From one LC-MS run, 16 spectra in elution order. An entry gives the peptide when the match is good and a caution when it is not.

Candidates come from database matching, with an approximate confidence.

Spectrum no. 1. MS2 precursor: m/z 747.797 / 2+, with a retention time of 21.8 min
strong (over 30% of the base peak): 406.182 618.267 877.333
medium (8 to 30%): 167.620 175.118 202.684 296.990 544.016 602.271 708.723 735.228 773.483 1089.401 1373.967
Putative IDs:
1. GRLC[+57.0215]DC[+57.0215]DPDC[+57.0215]AR (good, 90%)
Modified residues: carbamidomethylation on C4, carbamidomethylation on C6 and carbamidomethylation on C10
Theoretical neutral mass: 1493.5810 Da
Bonds covered: 4 of 11
Protein match: Proteoglycan 4 isoform X1 (LOC106584136, A0A1S3PA95)
Explained peaks: 175.118 = y1, 406.182 = y3, 602.271 = b5, 618.267 = y5, 877.333 = b7, 1089.401 = b9

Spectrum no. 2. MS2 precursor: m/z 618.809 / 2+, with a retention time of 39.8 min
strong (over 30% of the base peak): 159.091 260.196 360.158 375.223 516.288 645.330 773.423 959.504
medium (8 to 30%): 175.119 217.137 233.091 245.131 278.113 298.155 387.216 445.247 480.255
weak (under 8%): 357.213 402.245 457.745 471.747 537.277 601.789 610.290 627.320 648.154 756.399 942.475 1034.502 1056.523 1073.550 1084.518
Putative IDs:
1. YNWKENLNR (firm, 99%)
Modified residues: none
Theoretical neutral mass: 1235.6047 Da
Bonds covered: 7 of 8
Explained peaks: 159.091 = imm(W), 175.119 = y1, 278.113 = b2, 387.216 = y6^2+, 402.245 = y3, 471.747 = y7-17^2+, 480.255 = y7^2+, 516.288 = y4, 537.277 = y8^2+, 610.290 = precursor-17^2+, 627.320 = y5-18, 645.330 = y5, 756.399 = y6-17, 773.423 = y6, 942.475 = y7-17, 959.504 = y7, 1056.523 = y8-17, 1073.550 = y8

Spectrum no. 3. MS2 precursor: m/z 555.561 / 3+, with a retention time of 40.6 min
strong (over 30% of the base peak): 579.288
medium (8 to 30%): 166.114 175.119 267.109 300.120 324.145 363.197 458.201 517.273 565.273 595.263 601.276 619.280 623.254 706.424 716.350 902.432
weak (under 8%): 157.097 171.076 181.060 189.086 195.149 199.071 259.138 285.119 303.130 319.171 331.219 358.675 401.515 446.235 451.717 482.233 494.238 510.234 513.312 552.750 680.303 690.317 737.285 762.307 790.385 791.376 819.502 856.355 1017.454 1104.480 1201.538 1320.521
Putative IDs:
1. ESSC[+57.0215]PSDWHPYGSR (firm, 99%)
Modified residues: carbamidomethylation on C4
Theoretical neutral mass: 1663.6685 Da
Bonds covered: 9 of 13
Explained peaks: 175.119 = y1, 189.086 = a2, 199.071 = b2-18, 300.120 = int. PSD, 319.171 = y3, 324.145 = int. WH, 358.675 = y6^2+, 451.717 = y7^2+, 482.233 = y4, 552.750 = y9^2+, 579.288 = y5, 601.276 = y10^2+, 623.254 = int. PSDWH, 716.350 = y6, 902.432 = y7, 1017.454 = y8, 1104.480 = y9, 1201.538 = y10

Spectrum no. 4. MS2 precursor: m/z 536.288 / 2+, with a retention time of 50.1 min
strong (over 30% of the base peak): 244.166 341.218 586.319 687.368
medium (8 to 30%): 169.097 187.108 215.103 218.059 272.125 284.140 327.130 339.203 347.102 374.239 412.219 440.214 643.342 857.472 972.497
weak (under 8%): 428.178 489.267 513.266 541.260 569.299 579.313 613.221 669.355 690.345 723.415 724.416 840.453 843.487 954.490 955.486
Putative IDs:
1. VDGITPDNLK (firm, 99%)
Modified residues: none
Theoretical neutral mass: 1070.5608 Da
Bonds covered: 7 of 9
Protein match: C3/C5 convertase (LOC106602980, A0A1S3RH23)
Explained peaks: 187.108 = a2, 215.103 = b2, 272.125 = b3, 327.130 = int. PDN, 374.239 = y3, 428.178 = int. TPDN, 440.214 = int. PDNL, 489.267 = y4, 569.299 = y5-17, 586.319 = y5, 669.355 = y6-18, 687.368 = y6, 840.453 = y8-17, 857.472 = y8, 954.490 = y9-18, 972.497 = y9

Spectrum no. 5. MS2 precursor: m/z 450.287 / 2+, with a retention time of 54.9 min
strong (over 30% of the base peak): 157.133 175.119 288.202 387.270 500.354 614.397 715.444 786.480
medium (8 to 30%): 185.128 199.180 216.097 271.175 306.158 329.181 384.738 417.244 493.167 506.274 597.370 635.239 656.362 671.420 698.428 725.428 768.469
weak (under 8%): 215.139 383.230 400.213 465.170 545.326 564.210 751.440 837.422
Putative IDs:
1. LATNLVIR (tentative, 50%)
2. LATNLVLR (tentative, 50%)
The I/L forms fit the peaks equally well.
Explained peaks (first sequence): 157.133 = a2, 175.119 = y1, 185.128 = b2, 216.097 = int. TN, 271.175 = y2-17, 288.202 = y2, 329.181 = int. TNL, 384.738 = y7-18^2+, 387.270 = y3, 400.213 = b4, 500.354 = y4, 597.370 = y5-17, 614.397 = y5, 715.444 = y6, 768.469 = y7-18, 786.480 = y7

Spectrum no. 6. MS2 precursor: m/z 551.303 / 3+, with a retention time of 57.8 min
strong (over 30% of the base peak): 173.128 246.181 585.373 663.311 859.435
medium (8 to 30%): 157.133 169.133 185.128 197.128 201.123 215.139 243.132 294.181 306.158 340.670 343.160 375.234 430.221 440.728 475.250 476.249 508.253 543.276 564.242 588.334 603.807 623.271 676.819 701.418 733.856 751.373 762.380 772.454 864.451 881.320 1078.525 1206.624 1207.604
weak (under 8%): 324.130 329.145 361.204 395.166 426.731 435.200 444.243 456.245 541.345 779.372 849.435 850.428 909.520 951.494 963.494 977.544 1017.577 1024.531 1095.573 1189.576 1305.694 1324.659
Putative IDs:
1. TVKDIADHAILNDVK (firm, 99%)
Modified residues: none
Theoretical neutral mass: 1650.8941 Da
Bonds covered: 11 of 14
Protein match: Apolipoprotein B-100 isoform X1 (apobb.1, A0A1S3M8X5)
Explained peaks: 173.128 = a2, 201.123 = b2, 246.181 = y2, 324.130 = int. ADH, 329.145 = int. NDV, 343.160 = int. LND, 361.204 = y3, 395.166 = int. ADHA, 440.728 = b8^2+, 444.243 = b4, 456.245 = int. ILND, 475.250 = y4, 476.249 = b9^2+, 588.334 = y5, 701.418 = y6, 772.454 = y7, 909.520 = y8, 951.494 = b9, 1024.531 = y9, 1095.573 = y10, 1305.694 = y12-18
Looks chimeric with: IEPVVEEMR (2+), giving 243.132 = b2, 306.158 = y2, 435.200 = y3, 564.242 = y4, 663.311 = y5, 762.380 = y6, 859.435 = y7

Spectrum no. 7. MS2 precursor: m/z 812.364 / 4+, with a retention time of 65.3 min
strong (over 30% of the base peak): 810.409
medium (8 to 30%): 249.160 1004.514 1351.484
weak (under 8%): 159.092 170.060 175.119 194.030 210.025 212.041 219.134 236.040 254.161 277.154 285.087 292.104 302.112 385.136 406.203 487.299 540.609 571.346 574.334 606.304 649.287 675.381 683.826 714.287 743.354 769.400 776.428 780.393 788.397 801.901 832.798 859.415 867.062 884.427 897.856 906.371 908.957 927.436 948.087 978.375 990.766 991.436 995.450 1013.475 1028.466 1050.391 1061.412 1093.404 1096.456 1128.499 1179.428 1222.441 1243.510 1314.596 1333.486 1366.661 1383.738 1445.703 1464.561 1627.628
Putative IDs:
1. YLEEDYC[+57.0215]RNPDGDPRPWC[+57.0215]FTTSPSKR (good, 90%)
Modified residues: carbamidomethylation on C7 and carbamidomethylation on C18
Theoretical neutral mass: 3245.4295 Da
Bonds covered: 11 of 25
Protein match: Plasminogen (plg, A0A1S3S8H0)
Explained peaks: 159.092 = imm(W), 175.119 = y1, 249.160 = a2, 254.161 = int. PR, 277.154 = b2, 385.136 = int. PDGD, 406.203 = b3, 487.299 = y4, 540.609 = y13^3+, 574.334 = y5, 675.381 = y6, 683.826 = y11^2+, 776.428 = y7, 801.901 = y13-17^2+, 810.409 = y13^2+, 859.415 = y14-17^2+, 990.766 = y24^3+, 1028.466 = y25^3+, 1243.510 = b9, 1366.661 = y11, 1627.628 = b13

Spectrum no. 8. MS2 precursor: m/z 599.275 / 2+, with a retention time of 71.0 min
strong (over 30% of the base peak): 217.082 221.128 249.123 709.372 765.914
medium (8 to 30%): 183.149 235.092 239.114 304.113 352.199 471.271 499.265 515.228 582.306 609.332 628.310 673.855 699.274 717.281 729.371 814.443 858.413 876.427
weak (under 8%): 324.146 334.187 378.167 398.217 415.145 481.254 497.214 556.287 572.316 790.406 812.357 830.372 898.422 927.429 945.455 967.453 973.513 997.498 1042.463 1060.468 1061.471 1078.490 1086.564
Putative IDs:
1. TFLHTFESDT (firm, 99%)
Modified residues: none
Theoretical neutral mass: 1196.5350 Da
Bonds covered: 5 of 9
Protein match: Ectonucleotide pyrophosphatase/phosphodiesterase family member 2 (enpp2l, A0ABM3E2E4)
Explained peaks: 217.082 = y2-18, 221.128 = a2, 235.092 = y2, 239.114 = int. HT, 249.123 = b2, 304.113 = y3-18, 334.187 = int. LHT-18, 352.199 = int. LHT, 378.167 = int. TFE, 398.217 = int. FLH, 471.271 = a4, 481.254 = b4-18, 499.265 = b4, 515.228 = int. HTFE, 582.306 = b5-18, 699.274 = y6, 729.371 = b6-18, 858.413 = b7-18, 876.427 = b7, 945.455 = b8-18, 1060.468 = b9-18, 1061.471 = b9-18 isotope, 1078.490 = b9

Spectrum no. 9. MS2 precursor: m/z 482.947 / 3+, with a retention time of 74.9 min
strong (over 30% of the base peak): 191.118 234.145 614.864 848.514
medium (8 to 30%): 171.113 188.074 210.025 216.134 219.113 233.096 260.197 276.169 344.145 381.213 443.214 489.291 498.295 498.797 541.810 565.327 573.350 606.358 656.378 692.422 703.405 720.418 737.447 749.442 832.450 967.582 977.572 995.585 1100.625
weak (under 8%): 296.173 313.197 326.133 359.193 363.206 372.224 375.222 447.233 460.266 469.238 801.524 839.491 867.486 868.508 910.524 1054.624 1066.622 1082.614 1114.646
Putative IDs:
1. AFVGRFIFKFSK (good, 90%)
Modified residues: none
Theoretical neutral mass: 1445.8183 Da
Bonds covered: 5 of 11
Explained peaks: 191.118 = a2, 216.134 = y2-18, 219.113 = b2, 234.145 = y2, 276.169 = int. FK, 313.197 = int. VGR, 363.206 = y3-18, 381.213 = y3, 460.266 = int. FVGR, 565.327 = y9^2+, 614.864 = y10^2+, 656.378 = y5, 1054.624 = y8-18, 1066.622 = b9

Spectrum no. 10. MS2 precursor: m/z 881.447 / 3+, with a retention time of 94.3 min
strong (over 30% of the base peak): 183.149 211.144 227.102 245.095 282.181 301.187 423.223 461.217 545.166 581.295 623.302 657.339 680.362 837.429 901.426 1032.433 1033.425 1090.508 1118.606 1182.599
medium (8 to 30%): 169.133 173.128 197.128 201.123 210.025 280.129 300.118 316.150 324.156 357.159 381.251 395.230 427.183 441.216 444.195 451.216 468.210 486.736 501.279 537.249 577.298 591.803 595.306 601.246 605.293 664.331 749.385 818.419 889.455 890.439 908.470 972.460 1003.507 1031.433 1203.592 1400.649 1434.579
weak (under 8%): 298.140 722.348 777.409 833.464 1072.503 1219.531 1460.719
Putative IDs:
1. EAPEPVPDSPAIVSAPLAPM[+15.9949]PVC[+57.0215]PGK (good, 90%)
Modified residues: oxidation on M20 and carbamidomethylation on C23
Theoretical neutral mass: 2641.3132 Da
Bonds covered: 11 of 25
Protein match: Alpha-2-HS-glycoprotein 2 (ahsg2, A0A1S3R078)
Explained peaks: 280.129 = b3-18, 282.181 = int. PAI, 298.140 = b3, 300.118 = int. PDS, 301.187 = y3, 324.156 = int. PEP, 357.159 = int. PVC[+57.0215], 381.251 = int. PAIV, 423.223 = int. PEPV, 427.183 = b4, 441.216 = int. PM[+15.9949]PV, 444.195 = y4-17, 451.216 = y8^2+, 461.217 = y4, 468.210 = int. PDSPA, 486.736 = y9^2+, 581.295 = int. PDSPAI, 591.803 = y11^2+, 595.306 = a6, 601.246 = int. PM[+15.9949]PVC[+57.0215], 605.293 = b6-18, 623.302 = b6, 657.339 = y6, 837.429 = y8-64, 901.426 = y8, 908.470 = y9-64, 972.460 = y9, 1072.503 = b11-18, 1090.508 = b11, 1118.606 = y11-64, 1182.599 = y11, 1203.592 = b12, 1460.719 = b15

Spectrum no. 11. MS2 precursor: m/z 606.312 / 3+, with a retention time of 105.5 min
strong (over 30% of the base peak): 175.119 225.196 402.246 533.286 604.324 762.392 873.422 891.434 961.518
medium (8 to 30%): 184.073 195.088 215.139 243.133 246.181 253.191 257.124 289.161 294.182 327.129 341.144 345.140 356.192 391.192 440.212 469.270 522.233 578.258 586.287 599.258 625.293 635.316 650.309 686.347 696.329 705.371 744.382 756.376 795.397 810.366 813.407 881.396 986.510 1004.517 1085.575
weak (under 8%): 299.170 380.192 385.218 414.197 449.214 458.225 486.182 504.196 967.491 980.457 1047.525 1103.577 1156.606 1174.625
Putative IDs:
1. GATDINAAVLEGTAMLNR (firm, 99%)
Modified residues: none
Theoretical neutral mass: 1815.9149 Da
Bonds covered: 13 of 17
Protein match: Inter-alpha-trypsin inhibitor heavy chain H3 isoform X1 (LOC106565161, A0A1S3L906)
Explained peaks: 175.119 = y1, 215.139 = int. LE-28, 243.133 = int. LE, 257.124 = int. NAA, 289.161 = y2, 299.170 = int. INA, 327.129 = b4-18, 345.140 = b4, 356.192 = int. NAAV, 385.218 = y3-17, 402.246 = y3, 414.197 = int. DINA, 440.212 = b5-18, 458.225 = b5, 533.286 = y4, 604.324 = y5, 625.293 = b7-18, 696.329 = b8-18, 705.371 = y6, 744.382 = y7-18, 762.392 = y7, 795.397 = b9-18, 813.407 = b9, 873.422 = y8-18, 891.434 = y8, 986.510 = y9-18, 1004.517 = y9, 1085.575 = y10-18, 1103.577 = y10, 1156.606 = y11-18, 1174.625 = y11

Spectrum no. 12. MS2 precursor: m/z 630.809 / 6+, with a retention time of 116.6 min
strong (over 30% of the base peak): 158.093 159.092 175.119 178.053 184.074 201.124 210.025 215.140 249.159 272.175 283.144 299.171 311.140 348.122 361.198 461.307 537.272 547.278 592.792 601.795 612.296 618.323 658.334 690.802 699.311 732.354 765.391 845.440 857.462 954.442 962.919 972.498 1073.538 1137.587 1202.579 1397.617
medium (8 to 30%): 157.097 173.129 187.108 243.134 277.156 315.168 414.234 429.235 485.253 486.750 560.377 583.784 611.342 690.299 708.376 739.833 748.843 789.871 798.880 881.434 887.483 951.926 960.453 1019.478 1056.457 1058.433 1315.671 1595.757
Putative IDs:
1. LSNVNQMEHGETGVVFYLTMDVLETDC[+57.0215]HVVSKK (good, 90%)
Modified residues: carbamidomethylation on C27
Theoretical neutral mass: 3778.8005 Da
Bonds covered: 15 of 32
Protein match: Fetuin B (fetub, A0A1S3KK24)
Explained peaks: 173.129 = a2, 201.124 = b2, 272.175 = y5-17^2+, 315.168 = b3, 348.122 = int. TMD, 414.234 = b4, 429.235 = y7^2+, 461.307 = y4, 486.750 = y8^2+, 537.272 = y9^2+, 560.377 = y5, 592.792 = y10-18^2+, 601.795 = y10^2+, 658.334 = y11^2+, 690.299 = b13-18^2+, 690.802 = b13-17^2+, 699.311 = b13^2+, 739.833 = b14-18^2+, 748.843 = b14^2+, 765.391 = y13^2+, 789.871 = b15-17^2+, 857.462 = y7, 881.434 = y15^2+, 972.498 = y8, 1073.538 = y9, 1202.579 = y10, 1315.671 = y11, 1397.617 = b13, 1595.757 = b15

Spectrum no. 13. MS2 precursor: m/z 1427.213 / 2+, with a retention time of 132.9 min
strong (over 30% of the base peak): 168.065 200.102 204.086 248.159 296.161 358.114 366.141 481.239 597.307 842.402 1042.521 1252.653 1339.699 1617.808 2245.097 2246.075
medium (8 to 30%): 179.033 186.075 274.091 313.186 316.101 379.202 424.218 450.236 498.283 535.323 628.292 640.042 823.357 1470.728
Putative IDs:
1. [-17.0265]-QLAQGKPSESNIFMSPISISSAFAMTK (firm, 99%)
Modified residues: cyclisation to pyroglutamate on the N-terminus
Theoretical neutral mass: 2852.4089 Da
Bonds covered: 14 of 26
Protein match: Antithrombin-III (antithrombin, Q9PTA8)
Explained peaks: 200.102 = int. AQ, 248.159 = y2, 296.161 = b3, 313.186 = int. LAQ, 379.202 = y3, 424.218 = b4, 450.236 = y4, 481.239 = b5, 597.307 = y5, 628.292 = int. PSESNI, 842.402 = y8, 1042.521 = y10, 1252.653 = y12, 1339.699 = y13, 1470.728 = y14, 1617.808 = y15, 2245.097 = y21

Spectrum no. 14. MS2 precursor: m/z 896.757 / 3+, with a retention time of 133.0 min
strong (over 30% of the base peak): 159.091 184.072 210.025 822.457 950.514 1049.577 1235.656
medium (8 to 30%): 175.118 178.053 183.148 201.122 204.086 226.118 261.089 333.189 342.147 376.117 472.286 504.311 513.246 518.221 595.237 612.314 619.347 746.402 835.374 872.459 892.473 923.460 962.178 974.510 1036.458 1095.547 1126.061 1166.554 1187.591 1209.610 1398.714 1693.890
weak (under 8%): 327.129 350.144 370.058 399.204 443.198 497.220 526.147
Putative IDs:
1. [-17.0265]-QVMEDQEGSGVFYWVQPLVNSHR (firm, 99%)
Modified residues: cyclisation to pyroglutamate on the N-terminus
Theoretical neutral mass: 2687.2438 Da
Bonds covered: 11 of 22
Protein match: Olfactomedin-4 (si:ch211-194m7.8, A0A1S3KM81)
Explained peaks: 159.091 = imm(W), 175.118 = y1, 226.118 = int. QP, 261.089 = int. ME, 342.147 = b3, 376.117 = int. MED, 399.204 = y3, 513.246 = y4, 612.314 = y5, 822.457 = y7, 923.460 = y16^2+, 950.514 = y8, 1049.577 = y9, 1235.656 = y10, 1398.714 = y11

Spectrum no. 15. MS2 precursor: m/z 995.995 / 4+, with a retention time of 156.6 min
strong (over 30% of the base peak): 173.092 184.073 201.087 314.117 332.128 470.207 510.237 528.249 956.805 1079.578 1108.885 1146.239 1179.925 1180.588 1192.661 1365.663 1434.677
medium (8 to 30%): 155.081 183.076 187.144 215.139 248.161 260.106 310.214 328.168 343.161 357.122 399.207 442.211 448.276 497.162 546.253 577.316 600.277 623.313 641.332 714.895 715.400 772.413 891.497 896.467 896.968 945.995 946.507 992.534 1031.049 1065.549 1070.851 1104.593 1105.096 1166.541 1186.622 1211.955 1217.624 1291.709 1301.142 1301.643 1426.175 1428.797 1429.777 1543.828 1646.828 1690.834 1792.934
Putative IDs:
1. EAMLTILNDLHEDDYFGIVTFDHVISTWKESLTK (firm, 99%)
Modified residues: none
Theoretical neutral mass: 3979.9554 Da
Bonds covered: 20 of 33
Protein match: Inter-alpha-trypsin inhibitor heavy chain H3 (LOC106565822, A0A1S3LD30)
Explained peaks: 173.092 = a2, 183.076 = b2-18, 187.144 = int. LT-28, 201.087 = b2, 215.139 = int. LT, 248.161 = y2, 314.117 = b3-18, 332.128 = b3, 343.161 = int. LND, 448.276 = y4, 497.162 = int. HEDD, 528.249 = b5-18, 546.253 = b5, 577.316 = y5, 641.332 = b6-18, 714.895 = y12^2+, 715.400 = y12^2+ isotope, 772.413 = b7, 891.497 = y7, 896.467 = y15^2+, 896.968 = y15^2+ isotope, 945.995 = y16^2+, 992.534 = y8, 1031.049 = y18^2+, 1079.578 = y9, 1104.593 = y19^2+, 1105.096 = y19^2+ isotope, 1192.661 = y10, 1291.709 = y11, 1301.142 = y22^2+, 1301.643 = y22^2+ isotope, 1365.663 = y23^2+, 1428.797 = y12, 1543.828 = y13

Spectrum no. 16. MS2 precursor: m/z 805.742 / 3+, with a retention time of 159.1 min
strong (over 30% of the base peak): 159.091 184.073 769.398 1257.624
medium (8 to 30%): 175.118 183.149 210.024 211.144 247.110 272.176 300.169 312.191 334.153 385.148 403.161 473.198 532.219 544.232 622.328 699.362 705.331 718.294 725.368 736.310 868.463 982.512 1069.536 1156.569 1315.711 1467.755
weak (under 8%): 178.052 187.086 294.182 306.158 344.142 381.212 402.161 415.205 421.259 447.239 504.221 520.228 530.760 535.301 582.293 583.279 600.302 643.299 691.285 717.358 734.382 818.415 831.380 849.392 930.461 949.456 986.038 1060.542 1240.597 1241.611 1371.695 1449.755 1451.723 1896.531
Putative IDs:
1. ESWFWIVPLTSSNVFSNFVR (firm, 99%)
Modified residues: none
Theoretical neutral mass: 2414.2059 Da
Bonds covered: 14 of 19
Protein match: Olfactomedin-4 (LOC106573648, A0A1S3MMF4)
Explained peaks: 159.091 = imm(W), 175.118 = y1, 183.149 = int. PL-28, 211.144 = int. PL, 272.176 = int. WI-28, 294.182 = int. PLT-18, 300.169 = int. WI, 306.158 = int. WF-28, 312.191 = int. PLT, 334.153 = int. WF, 385.148 = b3-18, 403.161 = b3, 421.259 = y3, 447.239 = int. FWI, 532.219 = b4-18, 535.301 = y4, 600.302 = int. PLTSSN, 622.328 = y5, 718.294 = b5-18, 725.368 = y13-18^2+, 734.382 = y13^2+, 736.310 = b5, 769.398 = y6, 831.380 = b6-18, 849.392 = b6, 868.463 = y7, 930.461 = b7-18, 982.512 = y8, 1069.536 = y9, 1156.569 = y10, 1240.597 = y11-17, 1241.611 = b10-18, 1257.624 = y11, 1449.755 = y13-18, 1467.755 = y13

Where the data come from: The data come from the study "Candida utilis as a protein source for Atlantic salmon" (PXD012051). The sample comes from Salmo salar. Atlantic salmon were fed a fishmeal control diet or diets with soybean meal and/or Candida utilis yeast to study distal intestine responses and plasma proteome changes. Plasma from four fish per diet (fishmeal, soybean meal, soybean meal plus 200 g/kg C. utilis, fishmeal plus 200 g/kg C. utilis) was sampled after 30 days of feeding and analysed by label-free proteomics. Experimental condition: material: blood plasma. Proteins were proteolysed with trypsin. The experiment used Q Exactive as its mass spectrometer.